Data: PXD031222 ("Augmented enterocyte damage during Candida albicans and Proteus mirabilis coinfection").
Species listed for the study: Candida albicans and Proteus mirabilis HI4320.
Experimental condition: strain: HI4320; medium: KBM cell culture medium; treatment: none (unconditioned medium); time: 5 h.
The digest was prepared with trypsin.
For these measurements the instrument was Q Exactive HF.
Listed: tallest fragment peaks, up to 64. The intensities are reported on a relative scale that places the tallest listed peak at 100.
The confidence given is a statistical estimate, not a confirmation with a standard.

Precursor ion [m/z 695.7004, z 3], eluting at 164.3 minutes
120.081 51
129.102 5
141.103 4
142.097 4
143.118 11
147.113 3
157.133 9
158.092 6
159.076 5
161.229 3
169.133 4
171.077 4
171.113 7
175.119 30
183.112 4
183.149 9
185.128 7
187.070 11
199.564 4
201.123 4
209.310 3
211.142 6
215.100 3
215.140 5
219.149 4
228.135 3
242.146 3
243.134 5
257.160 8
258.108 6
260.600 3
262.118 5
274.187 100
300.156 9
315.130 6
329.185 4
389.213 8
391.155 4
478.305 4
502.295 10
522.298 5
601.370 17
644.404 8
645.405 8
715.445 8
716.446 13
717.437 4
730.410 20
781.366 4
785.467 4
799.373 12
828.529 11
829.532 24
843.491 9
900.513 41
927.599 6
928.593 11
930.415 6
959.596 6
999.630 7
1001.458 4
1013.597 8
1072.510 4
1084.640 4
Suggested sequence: APAINMNSMAALGIEVIDVR - 99%
PTMs: none
Theoretical neutral mass: 2084.0758 Da
Share of listed intensity explained: 55%
Cleavages seen: 12 of 19
Source protein: Protein HflC (hflC, B4F269)
Residues: 186-205
Measured neutral mass: 2084.079 Da
Marked peaks: y1+ +R = 175.119 | y2+ +V = 274.187 | y3+ +D = 389.213 | y4+ +I = 502.295 | y5+ +V = 601.370 | y6+ +E = 730.410 | y7+ +I = 843.491 | y8+ +G = 900.513 | y9+ +L = 1013.597 | y10+ +A = 1084.640 | b8+ = 799.373 | b9+ +M = 930.415 | b10+ +A = 1001.458 | y1-NH3+ = 158.092 | y2-NH3+ = 257.160 | b8-H2O+ = 781.366 | a2+ = 141.103 | internal LG-CO = 143.118 | internal AI-CO = 157.133 | internal LG = 171.113 | internal AI = 185.128 | internal IE-CO = 215.140 | internal IN = 228.135 | internal IE = 243.134 | internal GIE = 300.156
Further peaks fit a co-eluting peptide: FGGEAVLAGSIIVR, 2+, precursor 694.90. Ions: b3+ = 262.118 | y6+ = 644.404 | y7+ = 715.445 | y8+ = 828.529 | y9+ = 927.599